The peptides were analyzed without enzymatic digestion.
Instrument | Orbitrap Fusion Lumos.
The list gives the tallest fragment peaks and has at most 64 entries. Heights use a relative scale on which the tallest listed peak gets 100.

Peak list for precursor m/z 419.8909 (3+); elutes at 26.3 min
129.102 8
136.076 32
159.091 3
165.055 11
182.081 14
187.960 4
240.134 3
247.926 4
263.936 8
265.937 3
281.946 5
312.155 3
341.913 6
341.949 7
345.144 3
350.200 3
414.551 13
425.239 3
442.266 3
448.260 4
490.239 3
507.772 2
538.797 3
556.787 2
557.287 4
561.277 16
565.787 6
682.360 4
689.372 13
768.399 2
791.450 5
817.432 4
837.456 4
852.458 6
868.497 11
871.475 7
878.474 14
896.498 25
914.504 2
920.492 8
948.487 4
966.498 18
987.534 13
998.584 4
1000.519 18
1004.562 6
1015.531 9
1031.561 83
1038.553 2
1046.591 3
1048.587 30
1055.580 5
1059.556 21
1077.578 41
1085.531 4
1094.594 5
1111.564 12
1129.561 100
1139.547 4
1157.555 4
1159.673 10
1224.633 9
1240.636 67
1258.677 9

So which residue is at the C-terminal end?
The residue is tyrosine (Y).

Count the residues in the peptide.
9 amino acid residues.

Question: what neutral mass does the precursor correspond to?
By the relation M = (m/z − 1.00728) × 3, M is 1256.651 Da.

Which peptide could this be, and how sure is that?
1) KEERRITYY - 99%

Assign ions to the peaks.
- imm(Y), 136.076
- y1, 182.081
- b2-H2O, 240.134
- y2, 345.144
- b5++, 350.200
- b7-H2O++, 448.260
- b8++, 538.797
- b5-NH3, 682.360
- y6, 871.475
- b7-NH3, 896.498
- y7, 1000.519
- b8-NH3, 1059.556
- y8, 1129.561

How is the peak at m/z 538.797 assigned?
m/z: 538.797 | Ion: b8++ | Description: the first 8 residues (KEERRITY), charge 2+

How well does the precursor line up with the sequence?
From the calculated m/z, 419.8911, an error of -0.4 ppm follows.

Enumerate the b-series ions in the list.
b5 and b8.

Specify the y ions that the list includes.
y1, y2, y6, y7 and y8.